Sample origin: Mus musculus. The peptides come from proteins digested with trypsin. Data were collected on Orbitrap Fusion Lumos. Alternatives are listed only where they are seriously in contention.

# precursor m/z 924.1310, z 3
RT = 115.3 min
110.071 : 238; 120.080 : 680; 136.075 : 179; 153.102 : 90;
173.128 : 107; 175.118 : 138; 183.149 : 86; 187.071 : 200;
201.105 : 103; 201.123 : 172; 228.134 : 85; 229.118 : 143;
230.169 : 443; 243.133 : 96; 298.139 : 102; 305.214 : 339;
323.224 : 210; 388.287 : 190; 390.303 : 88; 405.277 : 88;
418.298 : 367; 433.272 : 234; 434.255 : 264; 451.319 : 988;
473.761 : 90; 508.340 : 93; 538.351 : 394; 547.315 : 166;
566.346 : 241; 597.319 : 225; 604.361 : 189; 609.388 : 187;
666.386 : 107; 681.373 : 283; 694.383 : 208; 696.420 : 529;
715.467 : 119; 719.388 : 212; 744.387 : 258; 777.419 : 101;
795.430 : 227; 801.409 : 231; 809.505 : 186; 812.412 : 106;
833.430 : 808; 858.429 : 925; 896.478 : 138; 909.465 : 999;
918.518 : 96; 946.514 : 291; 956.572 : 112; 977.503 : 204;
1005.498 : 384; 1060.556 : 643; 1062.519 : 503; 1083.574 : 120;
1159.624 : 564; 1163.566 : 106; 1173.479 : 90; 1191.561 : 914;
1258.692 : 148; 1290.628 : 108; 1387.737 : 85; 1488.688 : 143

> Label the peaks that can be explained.
120.080	imm. F
136.075	imm. Y
173.128	SI-28 internal
187.071	GE internal
201.123	SI internal
229.118	EV internal
243.133	IE internal
305.214	intact tag
434.255	b(1)
451.319	y(1)
566.346	y(2)
597.319	b(2)
681.373	y(3)
744.387	b(3)
801.409	b(4)
812.412	y(4)
858.429	b(5)
909.465	y(5)
977.503	a(6)
1005.498	b(6)
1062.519	b(7)
1163.566	a(8)
1191.561	b(8)
1290.628	b(9)
1488.688	b(11)-18

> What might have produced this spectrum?
[+304.2071]-EYFGGFGEVESIELPMDN[+0.9840]K[+304.2071]
Reliability: almost certain
Not ruled out: none